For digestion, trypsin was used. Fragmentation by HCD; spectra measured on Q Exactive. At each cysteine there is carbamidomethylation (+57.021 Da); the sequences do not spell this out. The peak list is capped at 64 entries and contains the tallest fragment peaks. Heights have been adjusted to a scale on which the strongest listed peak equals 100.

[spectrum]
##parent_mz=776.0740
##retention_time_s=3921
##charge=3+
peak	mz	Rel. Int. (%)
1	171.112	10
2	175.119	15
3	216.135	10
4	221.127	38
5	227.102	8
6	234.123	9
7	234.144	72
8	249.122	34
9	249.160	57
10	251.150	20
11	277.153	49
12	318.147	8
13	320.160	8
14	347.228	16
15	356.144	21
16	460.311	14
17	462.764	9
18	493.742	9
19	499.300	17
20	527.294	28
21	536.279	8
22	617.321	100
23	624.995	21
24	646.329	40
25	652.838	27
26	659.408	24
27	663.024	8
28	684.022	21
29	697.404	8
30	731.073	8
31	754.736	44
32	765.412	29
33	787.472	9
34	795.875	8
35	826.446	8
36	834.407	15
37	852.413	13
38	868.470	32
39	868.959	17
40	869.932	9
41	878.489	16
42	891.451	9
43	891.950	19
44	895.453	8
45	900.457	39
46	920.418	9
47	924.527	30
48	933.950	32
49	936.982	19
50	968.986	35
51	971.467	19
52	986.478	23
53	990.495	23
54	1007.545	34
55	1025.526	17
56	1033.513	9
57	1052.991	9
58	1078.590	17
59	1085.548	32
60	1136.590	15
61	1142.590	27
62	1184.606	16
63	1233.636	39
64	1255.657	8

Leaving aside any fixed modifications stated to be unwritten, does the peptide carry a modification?
Yes. The peptide carries the following: oxidation on M12.

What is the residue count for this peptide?
It has 20 residues.

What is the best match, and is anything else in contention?
YLLHGLECVVAM[+15.9949]HQAQLISK
Estimated probability: 99%

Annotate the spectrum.
- 234.14: y2
- 347.23: y3
- 460.31: y4
- 659.41: y6
- 787.47: y7
- 924.53: y8
- 462.76: y8(2+)
- 536.28: y9(2+)
- 1142.59: y10
- 900.46: y16(2+)
- 968.99: y17(2+)
- 646.33: y17(3+)
- 1025.53: y18(2+)
- 684.02: y18(3+)
- 277.15: b2
- 527.29: b4
- 697.40: b6
- 826.45: b7
- 986.48: b8
- 493.74: b8(2+)
- 1085.55: b9
- 1184.61: b10
- 1255.66: b11
- 834.41: b14(2+)
- 869.93: b15(2+)
- 933.95: b16(2+)
- 990.50: b17(2+)
- 216.14: y2-H2O
- 891.45: y16-H2O(2+)
- 891.95: y16-NH3(2+)
- 936.98: y17-CH4SO(2+)
- 249.16: a2
- 499.30: a4
- 754.74: parent-CH4SO(3+)
- 171.11: GL internal
- 251.15: LH internal
- 318.15: VAM[+15.9949] internal